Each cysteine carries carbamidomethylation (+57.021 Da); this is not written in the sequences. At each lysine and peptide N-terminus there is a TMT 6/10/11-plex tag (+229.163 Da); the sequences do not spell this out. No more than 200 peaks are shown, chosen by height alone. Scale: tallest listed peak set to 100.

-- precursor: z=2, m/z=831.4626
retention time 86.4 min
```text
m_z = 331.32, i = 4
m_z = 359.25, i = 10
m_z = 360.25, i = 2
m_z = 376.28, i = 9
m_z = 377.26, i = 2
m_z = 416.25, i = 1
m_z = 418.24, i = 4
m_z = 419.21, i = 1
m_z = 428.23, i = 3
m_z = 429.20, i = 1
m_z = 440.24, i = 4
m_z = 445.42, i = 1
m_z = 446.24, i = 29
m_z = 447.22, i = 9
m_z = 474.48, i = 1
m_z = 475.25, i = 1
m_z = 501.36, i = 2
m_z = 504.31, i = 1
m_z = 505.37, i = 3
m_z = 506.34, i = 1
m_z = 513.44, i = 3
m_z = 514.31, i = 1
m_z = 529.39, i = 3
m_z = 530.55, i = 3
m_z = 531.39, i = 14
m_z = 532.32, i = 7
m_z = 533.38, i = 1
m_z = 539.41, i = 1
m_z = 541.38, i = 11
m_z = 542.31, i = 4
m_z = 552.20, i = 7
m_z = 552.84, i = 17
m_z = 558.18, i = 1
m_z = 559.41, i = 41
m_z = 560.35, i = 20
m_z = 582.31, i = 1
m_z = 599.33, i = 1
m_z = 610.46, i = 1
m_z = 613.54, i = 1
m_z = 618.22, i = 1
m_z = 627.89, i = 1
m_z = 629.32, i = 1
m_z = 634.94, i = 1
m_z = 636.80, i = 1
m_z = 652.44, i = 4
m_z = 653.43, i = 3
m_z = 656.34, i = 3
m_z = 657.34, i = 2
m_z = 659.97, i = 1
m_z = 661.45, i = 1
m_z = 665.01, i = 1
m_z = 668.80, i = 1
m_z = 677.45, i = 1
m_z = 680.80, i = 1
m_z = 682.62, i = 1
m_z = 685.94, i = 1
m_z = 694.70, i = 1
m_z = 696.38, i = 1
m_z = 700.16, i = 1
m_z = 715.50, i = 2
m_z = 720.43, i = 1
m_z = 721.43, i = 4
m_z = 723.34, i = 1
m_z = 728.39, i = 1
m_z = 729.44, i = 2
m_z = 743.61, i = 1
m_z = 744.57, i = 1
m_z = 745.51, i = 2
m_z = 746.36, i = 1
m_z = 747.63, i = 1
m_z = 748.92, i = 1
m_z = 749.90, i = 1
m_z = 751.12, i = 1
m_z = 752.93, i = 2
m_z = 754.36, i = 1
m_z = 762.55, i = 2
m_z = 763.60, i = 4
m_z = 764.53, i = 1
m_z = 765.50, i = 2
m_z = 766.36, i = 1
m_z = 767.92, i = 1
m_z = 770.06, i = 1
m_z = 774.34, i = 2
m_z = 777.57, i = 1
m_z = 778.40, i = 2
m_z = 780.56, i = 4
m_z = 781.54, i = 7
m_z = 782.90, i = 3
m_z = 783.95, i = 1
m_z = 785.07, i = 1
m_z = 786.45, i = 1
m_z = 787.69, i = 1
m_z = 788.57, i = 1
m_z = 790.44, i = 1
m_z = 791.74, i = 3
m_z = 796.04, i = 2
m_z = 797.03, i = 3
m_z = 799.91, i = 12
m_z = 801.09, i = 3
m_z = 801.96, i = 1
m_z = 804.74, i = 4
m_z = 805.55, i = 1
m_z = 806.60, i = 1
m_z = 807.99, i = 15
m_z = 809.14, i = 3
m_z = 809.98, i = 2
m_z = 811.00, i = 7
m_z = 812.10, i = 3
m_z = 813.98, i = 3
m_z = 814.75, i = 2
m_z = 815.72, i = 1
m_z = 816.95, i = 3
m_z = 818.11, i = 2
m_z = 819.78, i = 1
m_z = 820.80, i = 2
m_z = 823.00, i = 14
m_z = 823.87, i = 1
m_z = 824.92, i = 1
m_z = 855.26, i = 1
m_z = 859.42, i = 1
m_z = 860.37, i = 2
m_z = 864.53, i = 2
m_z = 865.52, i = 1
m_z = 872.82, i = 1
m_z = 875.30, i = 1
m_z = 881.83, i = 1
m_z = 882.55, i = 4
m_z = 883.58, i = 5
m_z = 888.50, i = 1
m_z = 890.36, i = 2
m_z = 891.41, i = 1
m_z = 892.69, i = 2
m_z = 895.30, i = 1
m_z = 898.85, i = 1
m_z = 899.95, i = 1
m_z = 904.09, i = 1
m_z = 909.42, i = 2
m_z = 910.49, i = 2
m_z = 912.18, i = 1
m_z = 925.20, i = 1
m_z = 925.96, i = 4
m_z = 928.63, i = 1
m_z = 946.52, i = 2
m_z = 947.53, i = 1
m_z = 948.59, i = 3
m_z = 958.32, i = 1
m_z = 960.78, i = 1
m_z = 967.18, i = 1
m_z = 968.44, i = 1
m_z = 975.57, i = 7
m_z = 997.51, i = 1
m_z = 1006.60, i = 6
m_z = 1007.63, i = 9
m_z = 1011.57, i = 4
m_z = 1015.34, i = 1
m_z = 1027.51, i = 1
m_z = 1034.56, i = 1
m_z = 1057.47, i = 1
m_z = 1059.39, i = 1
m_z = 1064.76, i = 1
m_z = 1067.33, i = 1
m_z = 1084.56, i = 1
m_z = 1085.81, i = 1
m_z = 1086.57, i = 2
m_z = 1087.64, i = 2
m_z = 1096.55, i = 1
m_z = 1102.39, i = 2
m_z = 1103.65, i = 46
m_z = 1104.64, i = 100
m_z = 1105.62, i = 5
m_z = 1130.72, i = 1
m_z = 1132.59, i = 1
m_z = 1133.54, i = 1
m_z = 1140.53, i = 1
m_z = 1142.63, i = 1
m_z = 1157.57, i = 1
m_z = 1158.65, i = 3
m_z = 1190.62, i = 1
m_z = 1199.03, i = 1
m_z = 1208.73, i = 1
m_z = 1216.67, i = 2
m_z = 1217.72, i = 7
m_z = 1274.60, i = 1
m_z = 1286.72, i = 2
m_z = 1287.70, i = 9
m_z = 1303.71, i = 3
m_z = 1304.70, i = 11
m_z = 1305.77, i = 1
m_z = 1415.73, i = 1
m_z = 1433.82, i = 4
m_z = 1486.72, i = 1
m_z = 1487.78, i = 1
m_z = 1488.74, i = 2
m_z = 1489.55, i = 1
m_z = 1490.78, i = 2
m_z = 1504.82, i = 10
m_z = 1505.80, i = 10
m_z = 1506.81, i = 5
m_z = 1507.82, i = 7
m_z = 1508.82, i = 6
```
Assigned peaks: 376.28 [y1 +K] | 505.37 [y2 +E] | 652.44 [y3 +F] | 780.56 [y4 +Q] | 1006.60 [y6 +PE] | 1103.65 [y7 +P] | 1303.71 [y9 +SL] | 359.25 [b1 +E] | 446.24 [b2 +S] | 559.41 [b3 +L] | 656.34 [b4 +P] | 882.55 [b6 +PE] | 762.55 [y4-H2O] | 1086.57 [y7-NH3] | 428.23 [b2-H2O] | 541.38 [b3-H2O] | 864.53 [b6-H2O] | 331.32 [a1] | 418.24 [a2] | 531.39 [a3] | 360.25 [b1 iso1] | 377.26 [y1 iso1] | 429.20 [b2-H2O iso1] | 447.22 [b2 iso1] | 560.35 [b3 iso1] | 865.52 [b6-H2O iso1] | 1087.64 [y7-NH3 iso1]
Peptide call: ESLPPEQFEK
Confidence in the match: confident
Mods: only the fixed ones
Elemental formula: C70[13C]8H122N14[15N]2O23
Monoisotopic mass: 1660.9078 Da
Mass error: +1.7 ppm
Intensity explained: 32%
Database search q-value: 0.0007
Protein: Peroxisomal biogenesis factor 19 (PEX19, P40855)
Species: Homo sapiens
Neutral mass: 1660.911 Da
Order taken from the database: P5-E6

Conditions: Sample organism: Homo sapiens. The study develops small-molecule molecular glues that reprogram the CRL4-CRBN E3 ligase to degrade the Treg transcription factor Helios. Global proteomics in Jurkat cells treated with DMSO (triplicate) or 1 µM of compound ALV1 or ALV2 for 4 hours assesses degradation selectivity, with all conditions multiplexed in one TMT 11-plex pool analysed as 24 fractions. Experimental condition: run type: fraction series; strain: Jurkat; material: cells; health: T-cell acute lymphoblastic leukemia cell line; time: 4 hours; tmt channels: vehicle (DMSO) x3, ALV1 1 µM, ALV2 1 µM; fraction: 24. Protease used: trypsin. Fragmentation: CID; instrument: Orbitrap Fusion Lumos. Fragment masses are of low resolution, good to about 0.5 m/z.